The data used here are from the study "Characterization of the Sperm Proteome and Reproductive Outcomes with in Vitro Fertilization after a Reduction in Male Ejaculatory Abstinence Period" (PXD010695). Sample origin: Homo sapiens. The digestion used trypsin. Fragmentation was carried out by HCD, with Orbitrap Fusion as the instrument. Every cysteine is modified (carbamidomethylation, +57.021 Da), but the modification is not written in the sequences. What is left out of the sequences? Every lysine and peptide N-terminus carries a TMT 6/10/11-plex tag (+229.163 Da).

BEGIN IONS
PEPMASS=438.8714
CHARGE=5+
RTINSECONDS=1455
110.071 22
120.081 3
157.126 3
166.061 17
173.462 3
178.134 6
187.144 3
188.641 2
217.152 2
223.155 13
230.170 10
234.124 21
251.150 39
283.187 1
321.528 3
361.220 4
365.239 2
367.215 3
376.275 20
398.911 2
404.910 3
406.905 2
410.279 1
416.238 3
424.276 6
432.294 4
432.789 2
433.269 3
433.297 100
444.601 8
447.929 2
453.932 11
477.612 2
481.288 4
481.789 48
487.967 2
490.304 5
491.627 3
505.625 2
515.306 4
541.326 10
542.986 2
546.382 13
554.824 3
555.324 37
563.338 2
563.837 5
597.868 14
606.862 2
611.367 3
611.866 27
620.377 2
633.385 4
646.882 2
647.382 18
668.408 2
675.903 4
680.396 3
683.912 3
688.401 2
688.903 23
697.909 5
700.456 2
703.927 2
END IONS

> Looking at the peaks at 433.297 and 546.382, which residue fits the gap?
Subtraction gives 113.085, which matches the residue mass of leucine or isoleucine (L/I) (113.084).

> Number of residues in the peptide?
Residues: 13.

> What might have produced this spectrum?
LHPYKDFIATLGK (95%)

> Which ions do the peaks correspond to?
y2 433.297; imm. H 110.071; y1 376.275; y3 546.382; b7³⁺ 453.932; cleaved tag 230.170; b9³⁺ 515.306; b8³⁺ 491.627; b7²⁺ 680.396; b6³⁺ 404.910; imm. F 120.081; y2²⁺ 217.152; y5-H2O 700.456; b6²⁺ 606.862; y1²⁺ 188.641

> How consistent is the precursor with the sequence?
Theory gives m/z 438.8709; the error is then +1.1 ppm.

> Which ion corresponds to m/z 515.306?
At m/z 515.306: b9³⁺, corresponding to the first 9 residues (LHPYKDFIA), charge 3+.